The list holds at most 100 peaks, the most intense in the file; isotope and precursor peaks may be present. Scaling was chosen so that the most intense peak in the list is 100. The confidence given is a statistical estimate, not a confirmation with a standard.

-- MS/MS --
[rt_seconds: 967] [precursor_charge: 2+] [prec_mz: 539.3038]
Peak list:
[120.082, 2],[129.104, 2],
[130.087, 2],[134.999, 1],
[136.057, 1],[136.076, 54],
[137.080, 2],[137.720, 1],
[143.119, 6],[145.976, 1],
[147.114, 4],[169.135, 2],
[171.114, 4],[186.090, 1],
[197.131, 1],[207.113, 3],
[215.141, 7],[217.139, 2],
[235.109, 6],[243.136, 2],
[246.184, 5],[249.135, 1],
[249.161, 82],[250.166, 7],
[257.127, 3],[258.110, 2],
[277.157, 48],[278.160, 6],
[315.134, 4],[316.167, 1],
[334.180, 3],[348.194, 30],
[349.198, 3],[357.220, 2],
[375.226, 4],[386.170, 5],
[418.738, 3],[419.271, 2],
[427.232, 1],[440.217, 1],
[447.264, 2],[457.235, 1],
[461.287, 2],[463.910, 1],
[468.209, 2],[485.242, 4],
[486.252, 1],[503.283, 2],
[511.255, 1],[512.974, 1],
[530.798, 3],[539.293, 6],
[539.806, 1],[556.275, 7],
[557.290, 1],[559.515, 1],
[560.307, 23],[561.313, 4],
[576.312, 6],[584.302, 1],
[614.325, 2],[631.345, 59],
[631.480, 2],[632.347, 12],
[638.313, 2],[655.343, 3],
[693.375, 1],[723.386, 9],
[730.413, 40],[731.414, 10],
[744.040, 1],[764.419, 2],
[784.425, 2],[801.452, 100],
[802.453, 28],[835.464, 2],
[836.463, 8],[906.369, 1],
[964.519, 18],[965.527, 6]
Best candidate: LYAVAGQEVK
Chance of being right: 0.99
Modified residues: none
Calculated monoisotopic mass: 1076.5866 Da
Precursor error: +6.0 ppm
Explained intensity: 85%
Bond coverage: 9 of 9
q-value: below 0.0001
From protein: DNA-directed RNA polymerase subunit beta' (rpoC, A0A4P6HIE3)
Position in protein: 998-1007
Observed mass: 1076.593 Da
Annotation:
* 147.114 = y1
* 246.184 = y2
* 375.226 = y3
* 503.283 = y4
* 560.307 = y5
* 631.345 = y6
* 730.413 = y7
* 801.452 = y8
* 964.519 = y9
* 277.157 = b2
* 348.194 = b3
* 447.264 = b4
* 129.104 = y1-H2O
* 130.087 = y1-NH3
* 357.220 = y3-H2O
* 784.425 = y8-NH3
* 249.161 = a2
* 419.271 = a4
* 143.119 = internal-AV-CO
* 171.114 = internal-AV
* 186.090 = internal-GQ
* 207.113 = internal-YA-CO
* 235.109 = internal-YA
* 257.127 = internal-AGQ
* 258.110 = internal-QE
* 315.134 = internal-GQE
* 334.180 = internal-YAV
* 386.170 = internal-AGQE
* 136.076 = Imm-Y
* 137.080 = Imm-Y M+1
* 250.166 = a2 M+1
* 278.160 = b2 M+1
* 349.198 = b3 M+1
* 561.313 = y5 M+1
* 632.347 = y6 M+1
* 731.414 = y7 M+1
* 802.453 = y8 M+1
* 965.527 = y9 M+1
Another precursor seems to contribute: EILFDSKAR (2+, m/z 539.80): b2 243.136, y4 461.287, y5 576.312, y6 723.386, y7 836.463

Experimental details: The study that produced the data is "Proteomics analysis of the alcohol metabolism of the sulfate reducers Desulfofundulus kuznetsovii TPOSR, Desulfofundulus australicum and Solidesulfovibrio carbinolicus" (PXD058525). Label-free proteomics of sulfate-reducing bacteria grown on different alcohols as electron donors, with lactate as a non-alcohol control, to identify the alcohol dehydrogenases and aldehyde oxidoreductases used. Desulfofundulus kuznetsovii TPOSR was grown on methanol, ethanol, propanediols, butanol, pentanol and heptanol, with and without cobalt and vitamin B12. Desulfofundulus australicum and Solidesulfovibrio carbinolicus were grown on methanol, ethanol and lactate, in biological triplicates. The sample: material: cells; genotype: wild type; treatment: electron donor: ethanol; dose: 20 mM; medium: sulfate basal medium with cobalt and vitamin B12; time: mid-exponential phase. Proteolysis was carried out with trypsin. How were the spectra acquired? On Orbitrap Exploris 480, using HCD.